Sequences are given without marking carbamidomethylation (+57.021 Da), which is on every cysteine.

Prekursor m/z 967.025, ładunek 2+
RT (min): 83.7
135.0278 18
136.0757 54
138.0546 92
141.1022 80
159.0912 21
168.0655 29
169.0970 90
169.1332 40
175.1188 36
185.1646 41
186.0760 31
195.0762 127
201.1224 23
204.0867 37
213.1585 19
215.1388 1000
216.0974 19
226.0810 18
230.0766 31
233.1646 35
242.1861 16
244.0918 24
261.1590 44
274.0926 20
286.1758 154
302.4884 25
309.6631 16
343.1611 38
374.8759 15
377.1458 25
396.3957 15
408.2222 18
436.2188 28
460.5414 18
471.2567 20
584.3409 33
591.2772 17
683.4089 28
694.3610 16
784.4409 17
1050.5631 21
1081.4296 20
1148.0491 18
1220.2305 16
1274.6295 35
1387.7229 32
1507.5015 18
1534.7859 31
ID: VLKDQVNTFDNIFIAPV
Certainty: 99%
Not ruled out: nothing close
Calculated monoisotopic mass: 1932.0357 Da
Explained intensity: 69%
Bonds covered: 8 of 16
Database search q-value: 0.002
Source protein: Heparin cofactor 2 (SERPIND1, P05546)
Residues: 140-156
Termini: one end was not made by the enzyme
Order not shown by the fragments: V1-L2, K3-Q5, N7-N11, P16-V17
Interpreted peaks: 215.1388: y2, 286.1758: y3, 213.1585: b2, 584.3409: b5, 683.4089: b6, 1274.6295: b11, 1387.7229: b12, 694.3610: b12^2+, 1534.7859: b13, 185.1646: a2, 141.1022: internal AP-28, 169.0970: internal AP, 216.0974: internal NT, 230.0766: internal DN, 233.1646: internal IF-28, 242.1861: internal LK, 244.0918: internal DQ, 261.1590: internal IF, 343.1611: internal DQV, 377.1458: internal FDN, 471.2567: internal KDQV

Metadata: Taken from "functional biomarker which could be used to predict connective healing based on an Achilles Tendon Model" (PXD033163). The sample derives from Homo sapiens. For digestion, trypsin was used. Precursors were fragmented using HCD.